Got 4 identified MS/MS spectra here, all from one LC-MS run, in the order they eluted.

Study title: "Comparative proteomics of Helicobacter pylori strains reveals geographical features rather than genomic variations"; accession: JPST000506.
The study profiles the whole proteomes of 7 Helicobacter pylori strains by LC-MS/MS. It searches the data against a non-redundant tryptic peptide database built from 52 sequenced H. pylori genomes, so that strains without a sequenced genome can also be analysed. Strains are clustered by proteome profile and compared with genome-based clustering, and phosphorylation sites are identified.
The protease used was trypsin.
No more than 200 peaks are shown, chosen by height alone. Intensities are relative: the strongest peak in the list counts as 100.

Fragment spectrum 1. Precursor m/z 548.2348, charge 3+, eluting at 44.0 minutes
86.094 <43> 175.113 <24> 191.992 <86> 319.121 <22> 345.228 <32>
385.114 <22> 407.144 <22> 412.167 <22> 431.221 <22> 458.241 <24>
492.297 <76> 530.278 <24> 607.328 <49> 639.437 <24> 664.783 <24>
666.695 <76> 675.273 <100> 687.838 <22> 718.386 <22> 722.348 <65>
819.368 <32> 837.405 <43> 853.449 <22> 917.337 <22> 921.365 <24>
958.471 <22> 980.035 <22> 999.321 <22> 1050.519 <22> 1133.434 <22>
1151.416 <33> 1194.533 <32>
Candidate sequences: {"KGNMEDMDDDFGLR": "confident"}
Bond coverage: 8 of 13 | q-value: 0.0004 | Residues the ladder does not order: K1-M4, E5-D6, G12-L13
What each peak is: 86.094 = imm. L/I, 175.113 = y1, 345.228 = y3, 431.221 = b4, 492.297 = y4, 607.328 = y5, 675.273 = b6, 722.348 = y6, 819.368 = y7-H2O, 837.405 = y7, 921.365 = b8, 1133.434 = b10-H2O, 1151.416 = b10, 1194.533 = y10-H2O

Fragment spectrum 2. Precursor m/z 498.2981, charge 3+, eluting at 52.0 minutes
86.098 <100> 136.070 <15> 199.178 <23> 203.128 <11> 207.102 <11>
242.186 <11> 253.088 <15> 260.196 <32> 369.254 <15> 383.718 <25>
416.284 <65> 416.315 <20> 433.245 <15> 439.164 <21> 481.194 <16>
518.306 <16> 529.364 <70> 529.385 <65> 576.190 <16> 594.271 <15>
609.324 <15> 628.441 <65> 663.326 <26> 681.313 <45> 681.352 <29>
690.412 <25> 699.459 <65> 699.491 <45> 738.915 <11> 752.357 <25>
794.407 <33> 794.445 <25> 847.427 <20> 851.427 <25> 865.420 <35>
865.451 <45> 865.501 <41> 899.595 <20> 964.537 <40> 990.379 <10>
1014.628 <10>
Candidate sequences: {"ILDHDSIAVIGVIK": "confident"}
Bond coverage: 9 of 13 | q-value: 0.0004 | From protein: Large ribosomal subunit protein bL25 (rplY, P56078) | Residues the ladder does not order: L2-H4, G11-V12, I13-K14
What each peak is: 86.098 = imm. L/I, 199.178 = a2, 242.186 = y2-H2O, 260.196 = y2, 369.254 = int(VIGV), 416.284 = y4, 529.364 = y5, 594.271 = b5, 628.441 = y6, 663.326 = b6-H2O, 681.313 = b6, 690.412 = y13²⁺, 699.491 = y7, 794.407 = b7, 847.427 = b8-H2O, 865.451 = b8, 899.595 = y9, 964.537 = b9, 1014.628 = y10

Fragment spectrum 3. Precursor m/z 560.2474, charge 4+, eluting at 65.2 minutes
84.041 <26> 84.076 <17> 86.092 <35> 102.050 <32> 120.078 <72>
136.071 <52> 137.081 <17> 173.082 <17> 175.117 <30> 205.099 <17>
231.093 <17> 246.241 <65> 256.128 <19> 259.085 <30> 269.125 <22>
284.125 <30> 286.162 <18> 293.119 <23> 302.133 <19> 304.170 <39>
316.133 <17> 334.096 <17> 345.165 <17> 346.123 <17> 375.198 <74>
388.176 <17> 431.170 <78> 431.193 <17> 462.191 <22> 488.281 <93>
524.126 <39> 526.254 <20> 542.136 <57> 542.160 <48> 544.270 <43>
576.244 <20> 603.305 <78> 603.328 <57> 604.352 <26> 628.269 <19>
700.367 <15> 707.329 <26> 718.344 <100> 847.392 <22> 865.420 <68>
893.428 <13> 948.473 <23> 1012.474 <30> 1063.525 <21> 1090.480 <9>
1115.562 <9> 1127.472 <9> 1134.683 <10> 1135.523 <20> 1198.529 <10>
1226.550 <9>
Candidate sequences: {"ATEEIYEGFADM[+15.9949]FDDLAER": "confident"}
Bond coverage: 15 of 18 | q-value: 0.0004 | From protein: DNA protection during starvation protein (dps, Q9ZMJ1) | Residues the ladder does not order: A1-E3, E7-G8
What each peak is: 120.078 = imm. F, 175.117 = y1, 205.099 = int(GF), 284.125 = b3-H2O, 286.162 = y2-H2O, 293.119 = int(YE), 302.133 = b3, 304.170 = y2, 375.198 = y3, 431.170 = b4, 488.281 = y4, 526.254 = b5-H2O, 544.270 = b5, 603.305 = y5, 707.329 = b6, 718.344 = y6, 847.392 = y7-H2O, 865.420 = y7, 893.428 = b8, 1012.474 = y8, 1127.472 = y9, 1198.529 = y10, 1226.550 = b11

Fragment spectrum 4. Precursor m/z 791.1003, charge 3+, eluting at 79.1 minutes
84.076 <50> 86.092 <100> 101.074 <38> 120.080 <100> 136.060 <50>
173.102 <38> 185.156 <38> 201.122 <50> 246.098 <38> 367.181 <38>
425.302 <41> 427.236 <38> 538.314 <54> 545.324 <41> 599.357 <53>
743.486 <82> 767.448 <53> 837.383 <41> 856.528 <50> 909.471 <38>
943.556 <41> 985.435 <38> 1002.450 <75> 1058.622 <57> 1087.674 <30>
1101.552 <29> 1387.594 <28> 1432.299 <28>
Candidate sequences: {"M[+15.9949]QNNQQIEVLVDSIVVGDILK": "fairly confident"}
Bond coverage: 6 of 20 | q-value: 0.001 | Residues the ladder does not order: M1-E8, V9-V11, G17-K21
What each peak is: 545.324 = y5, 743.486 = y7, 856.528 = y8, 943.556 = y9, 985.435 = b8-NH3, 1002.450 = b8, 1058.622 = y10